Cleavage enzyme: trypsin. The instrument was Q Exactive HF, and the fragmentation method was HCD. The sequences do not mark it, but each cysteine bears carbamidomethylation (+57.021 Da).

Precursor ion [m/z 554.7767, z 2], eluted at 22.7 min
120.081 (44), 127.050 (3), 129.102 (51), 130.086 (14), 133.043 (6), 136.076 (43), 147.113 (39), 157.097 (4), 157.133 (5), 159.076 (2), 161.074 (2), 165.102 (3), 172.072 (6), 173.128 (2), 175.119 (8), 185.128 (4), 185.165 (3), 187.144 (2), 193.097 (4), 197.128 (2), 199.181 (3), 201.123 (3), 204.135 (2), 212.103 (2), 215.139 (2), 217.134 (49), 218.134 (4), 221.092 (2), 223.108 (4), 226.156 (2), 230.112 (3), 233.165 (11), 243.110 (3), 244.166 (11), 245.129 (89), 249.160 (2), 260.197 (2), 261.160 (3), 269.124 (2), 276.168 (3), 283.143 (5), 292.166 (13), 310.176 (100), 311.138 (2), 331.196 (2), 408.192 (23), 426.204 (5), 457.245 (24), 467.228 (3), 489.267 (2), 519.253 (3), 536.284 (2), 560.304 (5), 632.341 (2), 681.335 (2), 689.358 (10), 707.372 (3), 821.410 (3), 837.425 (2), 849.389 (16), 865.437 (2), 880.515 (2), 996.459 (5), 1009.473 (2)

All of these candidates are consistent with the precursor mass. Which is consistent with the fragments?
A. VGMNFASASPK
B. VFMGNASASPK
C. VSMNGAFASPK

A
Matched b and y fragment ions: 9 for A, 6 for B and 4 for C.

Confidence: 0.99
Peak annotations: 147.113 (y1+); 244.166 (y2+); 331.196 (y3+); 489.267 (y5+); 560.304 (y6+); 707.372 (y7+); 821.410 (y8+); 1009.473 (y10+); 157.097 (b2+); 130.086 (y1-NH3+); 226.156 (y2-H2O+); 689.358 (y7-H2O+); 129.102 (a2+); 212.103 (internal ASA-H2O); 230.112 (internal ASA); 120.081 (Imm-F)